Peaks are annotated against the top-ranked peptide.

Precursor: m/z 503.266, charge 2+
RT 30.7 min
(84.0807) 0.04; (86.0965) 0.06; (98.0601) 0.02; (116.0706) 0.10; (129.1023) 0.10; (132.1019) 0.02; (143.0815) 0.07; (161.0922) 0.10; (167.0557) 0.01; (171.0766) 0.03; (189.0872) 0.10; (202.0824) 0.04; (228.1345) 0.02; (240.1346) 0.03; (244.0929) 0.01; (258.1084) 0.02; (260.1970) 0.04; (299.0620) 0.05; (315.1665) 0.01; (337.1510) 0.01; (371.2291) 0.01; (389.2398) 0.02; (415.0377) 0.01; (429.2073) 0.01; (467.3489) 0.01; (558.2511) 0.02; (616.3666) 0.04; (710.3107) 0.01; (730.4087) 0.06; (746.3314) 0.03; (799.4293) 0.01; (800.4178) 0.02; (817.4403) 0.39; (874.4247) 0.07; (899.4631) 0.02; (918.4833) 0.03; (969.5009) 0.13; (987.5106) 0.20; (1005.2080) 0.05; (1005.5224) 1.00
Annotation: y1 at 132.1019 | y2 at 260.1970 | y3 at 389.2398 | y5 at 616.3666 | y6 at 730.4087 | y7 at 817.4403 | y8 at 918.4833 | b2 at 189.0872 | b7 at 746.3314 | b8 at 874.4247 | y3-H2O at 371.2291 | y7-H2O at 799.4293 | y7-NH3 at 800.4178 | b2-H2O at 171.0766 | b3-H2O at 258.1084 | b8-NH3²⁺ at 429.2073 | a2 at 161.0922 | precursor at 1005.5224 | int SNL at 315.1665 | K-NH3 immonium at 84.0807 | L/I immonium at 86.0965
Sequence: STSNLNEKI, confident, 99%
Modified residues: none | Monoisotopic mass: 1004.5138 Da | Cleavages seen: 7 of 8 | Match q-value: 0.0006 | From protein: Double-strand-break repair protein rad21 homolog (RAD21, O60216) | Residues: 198-206

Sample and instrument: The sample was sourced from Homo sapiens. Sample details: run type: fraction series; strain: SK-N-MC expressing HLA-A*02:01; material: cells; health: Ewing sarcoma; treatment: untreated; extract: HLA class I peptides (bb7.2 immunoprecipitation); fraction: 2. Prep note: protease digestion skipped. The spectra were recorded on Orbitrap Fusion.